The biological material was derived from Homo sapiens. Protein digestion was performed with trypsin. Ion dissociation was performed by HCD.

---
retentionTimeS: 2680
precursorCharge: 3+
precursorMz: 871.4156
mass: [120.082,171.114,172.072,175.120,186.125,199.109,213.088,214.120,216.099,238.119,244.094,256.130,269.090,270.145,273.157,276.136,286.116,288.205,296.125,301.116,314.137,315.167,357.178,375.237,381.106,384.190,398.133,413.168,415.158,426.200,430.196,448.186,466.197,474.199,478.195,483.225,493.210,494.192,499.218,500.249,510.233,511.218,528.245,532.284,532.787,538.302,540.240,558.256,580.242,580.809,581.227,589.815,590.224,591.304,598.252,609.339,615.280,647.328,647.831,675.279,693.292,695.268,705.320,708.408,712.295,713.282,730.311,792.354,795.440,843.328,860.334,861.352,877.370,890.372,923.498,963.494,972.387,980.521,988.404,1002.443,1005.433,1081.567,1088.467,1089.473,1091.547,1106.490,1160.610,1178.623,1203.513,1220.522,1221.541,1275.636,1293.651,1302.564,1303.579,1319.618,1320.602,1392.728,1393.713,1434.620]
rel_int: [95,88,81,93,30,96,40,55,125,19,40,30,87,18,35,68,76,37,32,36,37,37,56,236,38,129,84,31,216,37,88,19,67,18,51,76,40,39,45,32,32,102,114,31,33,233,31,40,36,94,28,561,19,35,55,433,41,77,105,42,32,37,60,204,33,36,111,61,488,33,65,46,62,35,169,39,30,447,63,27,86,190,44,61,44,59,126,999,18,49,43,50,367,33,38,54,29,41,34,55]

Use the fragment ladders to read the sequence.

Charge 3+ and m/z 871.4156 put the neutral mass of the precursor at 2611.225 Da.

y series, read from the C-terminus, beginning at water plus a proton (19.018):
y1 175.120: +156.102 = R
y2 288.205: +113.085 = L/I
y3 375.237: +87.032 = S
y4 538.302: +163.065 = Y
y5 609.339: +71.037 = A
y6 708.408: +99.069 = V
y7 795.440: +87.032 = S
y8 923.498: +128.058 = Q
y9 980.521: +57.023 = G
y10 1081.567: +101.046 = T
y11 1178.623: +97.056 = P
y12 1293.651: +115.028 = D
y13 1392.728: +99.077 = V
Delta (MH+ - last y): 1219.50 = a gap that this step does not resolve

The b series goes from the N-terminus, and its starting value is a proton (1.007):
b2 172.072: +171.065 = a gap consistent with G + N
b3 286.116: +114.044 = N
b4 415.158: +129.042 = E
b5 528.245: +113.087 = L/I
b6 615.280: +87.035 = S
b7 730.311: +115.031 = D
b8 877.370: +147.059 = F
b9 1005.433: +128.063 = Q
b10 1106.490: +101.057 = T
b11 1220.522: +114.032 = N
b13 1434.620: +214.098 = a gap consistent with D + V

Combined: [171.065 Da]NELSDFQTNVDPTGQSVAYSLR. These steps give only the mass of each gap. Read L as L or I.

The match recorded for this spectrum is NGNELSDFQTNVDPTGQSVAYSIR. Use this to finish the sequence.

- NG: calculated 171.064, observed 171.065
Its calculated mass is 2611.215 Da, and the precursor gives 2611.225.

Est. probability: 99%
Fragment matches:
- 175.120: y1
- 288.205: y2
- 375.237: y3
- 538.302: y4
- 609.339: y5
- 708.408: y6
- 795.440: y7
- 923.498: y8
- 980.521: y9
- 1081.567: y10
- 1178.623: y11
- 589.815: y11^2
- 1293.651: y12
- 647.328: y12^2
- 1392.728: y13
- 172.072: b2
- 286.116: b3
- 415.158: b4
- 528.245: b5
- 615.280: b6
- 730.311: b7
- 877.370: b8
- 1005.433: b9
- 1106.490: b10
- 1220.522: b11
- 1434.620: b13
- 963.494: y9-NH3
- 532.284: y10-H2O^2
- 1160.610: y11-H2O
- 580.809: y11-H2O^2
- 1275.636: y12-H2O
- 269.090: b3-NH3
- 398.133: b4-NH3
- 510.233: b5-H2O
- 511.218: b5-NH3
- 598.252: b6-NH3
- 712.295: b7-H2O
- 713.282: b7-NH3
- 988.404: b9-NH3
- 1088.467: b10-H2O
- 1302.564: b12-NH3
- 500.249: a5
- 171.114: internal VA
- 186.125: internal NV-CO
- 199.109: internal PT
- 213.088: internal DP
- 214.120: internal NV
- 216.099: internal TN
- 238.119: internal PTG-H2O
- 244.094: internal NE
- 256.130: internal PTG
- 276.136: internal FQ
- 296.125: internal DPT-H2O
- 301.116: internal GNE
- 314.137: internal DPT
- 315.167: internal TNV
- 357.178: internal NEL
- 384.190: internal PTGQ
- 426.200: internal NVDP
- 430.196: internal TNVD
- 478.195: internal SDFQ
- 120.082: immonium F
- 532.787: y10-H2O^2 iso1
- 647.831: y12^2 iso1